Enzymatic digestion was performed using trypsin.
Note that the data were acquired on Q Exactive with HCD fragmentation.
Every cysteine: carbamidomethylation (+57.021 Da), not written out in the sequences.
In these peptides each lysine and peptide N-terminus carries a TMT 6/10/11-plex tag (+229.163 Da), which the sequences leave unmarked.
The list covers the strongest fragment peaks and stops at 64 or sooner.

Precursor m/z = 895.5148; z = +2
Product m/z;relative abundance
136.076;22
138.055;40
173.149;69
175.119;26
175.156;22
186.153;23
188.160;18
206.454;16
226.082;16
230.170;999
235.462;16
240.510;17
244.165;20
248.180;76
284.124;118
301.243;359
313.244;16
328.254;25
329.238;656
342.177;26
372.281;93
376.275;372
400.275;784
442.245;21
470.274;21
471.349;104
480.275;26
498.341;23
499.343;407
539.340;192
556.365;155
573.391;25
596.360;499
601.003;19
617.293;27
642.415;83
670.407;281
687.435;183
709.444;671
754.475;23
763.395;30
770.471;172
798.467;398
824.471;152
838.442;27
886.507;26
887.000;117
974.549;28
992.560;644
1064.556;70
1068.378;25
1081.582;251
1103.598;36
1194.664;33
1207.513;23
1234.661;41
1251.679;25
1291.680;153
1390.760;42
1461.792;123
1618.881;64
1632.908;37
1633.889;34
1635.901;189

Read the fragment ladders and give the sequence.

The 2+ precursor at m/z 895.5148 corresponds to a neutral mass of 1789.015 Da.

y-ion ladder, read starting at the C-terminus, from H2O plus a proton (19.018):
y1 376.275: +357.257 = K(+229.16)
y2 539.340: +163.065 = Y
y3 596.360: +57.020 = G
y4 709.444: +113.084 = L/I
y5 824.471: +115.027 = D
y7 992.560: +168.089 = a gap that fits A + P (order open)
y9 1234.661: +242.101 = a gap that fits N + Q (order open)
y10 1291.680: +57.019 = G
y11 1390.760: +99.080 = V
y12 1461.792: +71.032 = A
From the final y ion to the whole peptide (MH+): 328.23 = V with the terminal +229.16

The b ladder begins at 1.007 (a proton) and is read from the N-terminus:
b1 329.238: +328.231 = V with the terminal +229.16
b2 400.275: +71.037 = A
b3 499.343: +99.068 = V
b4 556.365: +57.022 = G
b5 670.407: +114.042 = N
b6 798.467: +128.060 = Q
b(n) 1081.582: +283.115 = a gap that fits P + W (order open)
b(n) 1194.664: +113.082 = L/I
b(n) 1251.679: +57.015 = G
The last b ion falls 520.33 short of MH+ minus water, which corresponds to a gap that fits K(+229.16) + Y (order open)

These steps get as far as VAVGNQ<168.089>DLGYK, leaving the gaps open. Any L could be I.

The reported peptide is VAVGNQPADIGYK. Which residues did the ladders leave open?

168.089 Da is PA, whose residues add up to 168.090.
Whole peptide: calculated 1789.014 Da, measured 1789.015.

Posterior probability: 99%
Peaks accounted for: y1 376.275, y2 539.340, y3 596.360, y4 709.444, y5 824.471, y7 992.560, y9 1234.661, y10 1291.680, y11 1390.760, y12 1461.792, b1 329.238, b2 400.275, b3 499.343, b4 556.365, b5 670.407, b6 798.467, b9 1081.582, b10 1194.664, b11 1251.679, y7-H2O 974.549, y8-NH3 1103.598, b9-NH3 1064.556, a1 301.243, a2 372.281, a3 471.349, a5 642.415, a6 770.471, precursor-H2O²⁺ 886.507, precursor-NH3²⁺ 887.000, int(PAD) 284.124, int(AVGN) 342.177, int(PADIGY) 617.293, imm Y 136.076, tag ion 230.170